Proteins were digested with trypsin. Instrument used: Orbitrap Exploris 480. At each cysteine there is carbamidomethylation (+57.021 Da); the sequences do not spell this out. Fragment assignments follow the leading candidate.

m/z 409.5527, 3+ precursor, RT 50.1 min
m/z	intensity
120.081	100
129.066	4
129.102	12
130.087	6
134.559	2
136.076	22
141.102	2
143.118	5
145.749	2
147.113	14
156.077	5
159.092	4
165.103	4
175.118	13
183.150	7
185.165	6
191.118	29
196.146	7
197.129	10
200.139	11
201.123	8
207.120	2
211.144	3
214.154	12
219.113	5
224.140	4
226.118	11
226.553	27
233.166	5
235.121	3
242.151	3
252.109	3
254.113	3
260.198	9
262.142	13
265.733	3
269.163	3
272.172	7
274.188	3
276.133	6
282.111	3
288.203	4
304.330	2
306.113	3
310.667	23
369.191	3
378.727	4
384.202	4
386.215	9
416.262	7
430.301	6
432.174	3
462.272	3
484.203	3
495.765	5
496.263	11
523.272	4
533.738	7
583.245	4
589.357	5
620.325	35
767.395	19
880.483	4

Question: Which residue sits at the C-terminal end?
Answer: Arginine, R.

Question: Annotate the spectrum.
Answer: y1 = 175.118, y2 = 272.172, y3 = 386.215, y4 = 523.272, y4^2+ = 262.142, y5 = 620.325, y5^2+ = 310.667, y6 = 767.395, y6^2+ = 384.202, y7 = 880.483, b2 = 219.113, y3-17 = 369.191, y8-17^2+ = 496.263, a2 = 191.118, QI-28 internal = 214.154, PH internal = 235.121, QI internal = 242.151, HN internal = 252.109, FQ internal = 276.133, immonium F = 120.081

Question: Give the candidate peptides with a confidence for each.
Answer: AFQIFPHNPR - confident

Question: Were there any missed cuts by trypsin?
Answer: None present.

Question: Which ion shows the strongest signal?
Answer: m/z 120.081 is identified as immonium F, representing the immonium ion of phenylalanine.

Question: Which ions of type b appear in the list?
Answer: b2.

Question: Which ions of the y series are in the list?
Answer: y1, y2, y3, y4, y5, y6 and y7.